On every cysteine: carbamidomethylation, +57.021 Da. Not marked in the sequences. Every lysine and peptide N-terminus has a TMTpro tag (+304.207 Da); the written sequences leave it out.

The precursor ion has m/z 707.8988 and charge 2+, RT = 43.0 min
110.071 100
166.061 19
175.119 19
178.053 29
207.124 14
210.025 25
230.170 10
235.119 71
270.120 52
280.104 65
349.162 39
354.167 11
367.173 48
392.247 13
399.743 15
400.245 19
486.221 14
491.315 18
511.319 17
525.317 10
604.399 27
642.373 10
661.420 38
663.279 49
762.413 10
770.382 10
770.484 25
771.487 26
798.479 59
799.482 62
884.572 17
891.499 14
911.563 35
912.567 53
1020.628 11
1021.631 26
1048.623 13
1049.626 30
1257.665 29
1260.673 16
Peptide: SVIGHLHPHGG (very strong)
Modified residues: only the fixed ones
Theoretical neutral mass: 1413.7802 Da
Precursor mass error: +2.0 ppm
Matched intensity: 42%
Backbone bonds with an ion: 8 of 10
Species: Mus musculus
Precursor neutral mass: 1413.783 Da
Order not fixed by the main ion series: H9-G11
Peak assignments:
  270.120 y3
  367.173 y4
  392.247 b1
  491.315 b2
  604.399 b3
  661.420 b4
  798.479 b5
  399.743 b5^2+
  911.563 b6
  1048.623 b7
  349.162 y4-H2O
  770.484 a5
  1020.628 a7
  110.071 immonium H

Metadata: Organisms in this study: Acyrthosiphon pisum and Mus musculus. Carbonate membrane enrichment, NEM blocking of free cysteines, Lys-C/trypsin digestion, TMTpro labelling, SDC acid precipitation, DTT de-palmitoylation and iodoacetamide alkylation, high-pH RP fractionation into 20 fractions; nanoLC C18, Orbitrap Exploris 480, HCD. Recorded for this sample: material: tissue membrane protein fraction (pooled TMT mix of six tissues); tmt channels: kidney, heart, brain, liver, brown adipose tissue, white adipose tissue (2 replicates each), tissue mixture; extract: SDC-ACE enriched de-palmitoylated peptides; method: TMTpro labelling, high pH RP fractionation, Orbitrap Exploris 480, HCD; fraction: high pH fraction 05. Protease: trypsin. Peptides were fragmented with HCD.